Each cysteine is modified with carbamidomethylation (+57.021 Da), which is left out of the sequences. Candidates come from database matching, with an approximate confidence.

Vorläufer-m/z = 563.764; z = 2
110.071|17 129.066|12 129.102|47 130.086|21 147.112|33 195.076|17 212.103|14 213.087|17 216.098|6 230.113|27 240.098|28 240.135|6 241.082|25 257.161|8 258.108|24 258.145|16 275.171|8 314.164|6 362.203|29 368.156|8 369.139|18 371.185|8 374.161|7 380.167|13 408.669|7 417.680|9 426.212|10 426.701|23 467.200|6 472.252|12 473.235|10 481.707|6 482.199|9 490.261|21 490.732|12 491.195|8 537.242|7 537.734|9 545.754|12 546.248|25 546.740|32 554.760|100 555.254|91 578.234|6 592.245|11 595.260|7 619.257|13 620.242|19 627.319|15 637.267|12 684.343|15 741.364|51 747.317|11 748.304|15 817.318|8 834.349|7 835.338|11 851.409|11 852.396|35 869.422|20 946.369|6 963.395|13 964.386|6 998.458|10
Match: QEQGGHQSQK, 99%
PTMs: none
Monoisotopic mass: 1125.5163 Da
Bond coverage: 9 of 9
Species: Glycine max
Measured neutral mass: 1125.513 Da
Specificity: one end was not made by the enzyme
Labelled peaks:
Imm-H: 110.071
y1-H2O+: 129.102
y1-NH3+: 130.086
y1+: 147.112
int QS: 216.098
a2+: 230.113
b2-H2O+: 240.098
b2-NH3+: 241.082
y2-H2O+: 257.161
b2+: 258.108
y2-NH3+: 258.145
y2+: 275.171
y5++: 314.164
y3+: 362.203
b3-H2O+: 368.156
b3-NH3+: 369.139
y7++: 371.185
b7-H2O++: 374.161
int QGGH: 380.167
b8-H2O++: 417.680
y8-H2O++: 426.212
y8-NH3++: 426.701
y4-H2O+: 472.252
y4-NH3+: 473.235
b9-H2O++: 481.707
b5-H2O+: 482.199
y4+: 490.261
y9-H2O++: 490.732
parent-H2O++: 554.760
parent-NH3++: 555.254
b6-H2O+: 619.257
b6-NH3+: 620.242
y5+: 627.319
b6+: 637.267
y6+: 684.343
y7+: 741.364
b7-H2O+: 747.317
b7-NH3+: 748.304
b8-H2O+: 834.349
b8-NH3+: 835.338
y8-H2O+: 851.409
y8-NH3+: 852.396
y8+: 869.422
b9-NH3+: 963.395
y9+: 998.458

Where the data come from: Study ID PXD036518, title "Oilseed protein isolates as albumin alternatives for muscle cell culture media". The proteins were cleaved with trypsin. Acquisition details: instrument Orbitrap Exploris 480, fragmentation HCD.